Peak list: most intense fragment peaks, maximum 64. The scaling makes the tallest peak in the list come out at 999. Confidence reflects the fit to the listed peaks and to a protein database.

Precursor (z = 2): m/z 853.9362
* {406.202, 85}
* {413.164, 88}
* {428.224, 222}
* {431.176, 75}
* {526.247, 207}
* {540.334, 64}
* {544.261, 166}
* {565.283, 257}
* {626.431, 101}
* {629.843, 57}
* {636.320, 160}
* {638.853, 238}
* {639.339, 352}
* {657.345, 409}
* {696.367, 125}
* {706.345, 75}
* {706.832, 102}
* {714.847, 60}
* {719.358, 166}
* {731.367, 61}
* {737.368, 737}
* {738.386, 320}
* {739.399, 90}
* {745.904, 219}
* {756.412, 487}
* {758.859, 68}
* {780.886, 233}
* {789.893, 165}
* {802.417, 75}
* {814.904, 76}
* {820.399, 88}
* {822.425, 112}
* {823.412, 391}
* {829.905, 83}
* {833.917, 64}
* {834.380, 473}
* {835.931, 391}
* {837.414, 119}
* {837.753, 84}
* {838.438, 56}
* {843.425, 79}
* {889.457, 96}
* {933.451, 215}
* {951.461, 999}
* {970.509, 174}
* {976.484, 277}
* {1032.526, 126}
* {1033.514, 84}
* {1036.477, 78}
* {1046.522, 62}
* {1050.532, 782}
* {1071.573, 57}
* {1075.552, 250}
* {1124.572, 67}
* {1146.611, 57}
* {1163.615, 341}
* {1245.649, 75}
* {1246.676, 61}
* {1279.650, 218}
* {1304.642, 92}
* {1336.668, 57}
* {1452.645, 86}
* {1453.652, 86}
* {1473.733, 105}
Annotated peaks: 428.224 y4 | 565.283 y5 | 636.320 y6 | 737.368 y7 | 951.461 y9 | 1050.532 y10 | 1163.615 y11 | 638.853 y12^2 | 696.367 y13^2 | 745.904 y14^2 | 431.176 b4 | 544.261 b5 | 657.345 b6 | 756.412 b7 | 970.509 b9 | 1279.650 b12 | 1336.668 b13 | 1473.733 b14 | 780.886 b15^2 | 719.358 y7-H2O | 834.380 y8-H2O | 933.451 y9-H2O | 1032.526 y10-H2O | 1033.514 y10-NH3 | 629.843 y12-H2O^2 | 413.164 b4-H2O | 526.247 b5-H2O | 639.339 b6-H2O | 1124.572 b11-H2O
First choice: SQ[+0.9840]VDLLVVDTAHGHSK (high)
Modified residues: deamidation on Q2
Elemental formula: C73H119N21O26
Error: -3.3 ppm
Cleavages seen: 13 of 15
Measured neutral mass: 1705.858 Da

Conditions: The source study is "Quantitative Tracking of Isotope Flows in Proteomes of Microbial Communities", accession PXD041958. The study develops a proteomic stable isotope probing method that identifies and quantifies 15N incorporation into thousands of proteins from microbial community samples. It was validated with acid mine drainage biofilm standards of known 15N enrichment and then used to follow 15N flow from established into regrowing biofilms over time. These runs are repeat injections of one dynamic SIP sample at the first time point. Recorded for this sample: organism: acid mine drainage microbial community; material: biofilm; time: time point 0; setting: laboratory bioreactor, 40 °C, aerobic. The protein sample was treated with trypsin for digestion. Measured on LTQ Orbitrap Velos (CID).